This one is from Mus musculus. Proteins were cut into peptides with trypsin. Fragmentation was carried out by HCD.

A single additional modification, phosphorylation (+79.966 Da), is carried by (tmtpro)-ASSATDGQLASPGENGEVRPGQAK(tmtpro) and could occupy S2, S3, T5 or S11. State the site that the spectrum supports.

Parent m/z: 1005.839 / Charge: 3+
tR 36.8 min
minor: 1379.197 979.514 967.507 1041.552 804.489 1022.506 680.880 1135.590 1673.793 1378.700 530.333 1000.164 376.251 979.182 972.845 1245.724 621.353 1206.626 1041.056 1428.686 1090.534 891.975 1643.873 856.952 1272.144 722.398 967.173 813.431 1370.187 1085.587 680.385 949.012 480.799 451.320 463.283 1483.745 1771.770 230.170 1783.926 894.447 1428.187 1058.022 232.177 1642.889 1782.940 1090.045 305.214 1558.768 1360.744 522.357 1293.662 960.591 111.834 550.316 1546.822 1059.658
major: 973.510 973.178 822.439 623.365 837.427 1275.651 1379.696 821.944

Agreement with b6+ at 837.427, b8+ at 1022.506 and b9+ at 1135.590 is found for S11 but not for T5. Judged by b6+ at 837.427, b8+ at 1022.506 and b9+ at 1135.590, the fit is to S11 and not to S3. A fit to b6+ at 837.427, b8+ at 1022.506 and b9+ at 1135.590 is obtained with S11 and not with S2. site: S11 | peptide: (tmtpro)-ASSATDGQLAS(ph)PGENGEVRPGQAK(tmtpro).

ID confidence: 0.99
Ion assignments:
- whole tag, 305.214
- b1+, 376.251
- y1+, 451.320
- b2+, 463.283
- y6++, 480.799
- y2+, 522.357
- y7++, 530.333
- b3+, 550.316
- b4+, 621.353
- y9++, 623.365
- y10++, 680.385
- b5+, 722.398
- y5+, 804.489
- y13-NH3++, 813.431
- y13++, 821.944
- y13++ iso1, 822.439
- b6+, 837.427
- y15-H3PO4++, 891.975
- b7+, 894.447
- y6+, 960.591
- prec-H3PO4+++, 973.178
- prec-H3PO4+++ iso1, 973.510
- prec-NH3+++, 1000.164
- b8+, 1022.506
- y18-H3PO4++, 1041.056
- y18-H3PO4++ iso1, 1041.552
- y7+, 1059.658
- y18++, 1090.045
- b9+, 1135.590
- b10+, 1206.626
- y9+, 1245.724
- b11-H3PO4+, 1275.651
- b14-H3PO4+, 1558.768
- y13+, 1642.889
- y15-H3PO4+, 1782.940